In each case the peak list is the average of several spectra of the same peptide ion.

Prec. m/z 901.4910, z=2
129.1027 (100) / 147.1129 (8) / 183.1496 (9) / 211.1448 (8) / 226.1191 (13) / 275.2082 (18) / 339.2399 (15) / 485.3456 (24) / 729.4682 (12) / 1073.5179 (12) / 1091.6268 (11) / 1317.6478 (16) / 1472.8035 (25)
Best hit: SNKPFHYQAPFPLKK (prob. 0.90)
Mods: none; Theoretical neutral mass: 1800.9675 Da; Backbone bonds with an ion: 6 of 14; Species: Escherichia coli; Order not shown by the fragments: S1-K3, P4-H6, Y7-A9, P10-F11, P12-L13
Identified fragments: y1 (147.1129) | y2 (275.2082) | y4 (485.3456) | y6 (729.4682) | y9 (1091.6268) | y12 (1472.8035) | b9 (1073.5179) | b11 (1317.6478) | y1-H2O (129.1027) | int PL-CO (183.1496) | int PL (211.1448) | int PLK (339.2399)

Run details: Species sampled: Escherichia coli. The experiment used HCD for fragmentation.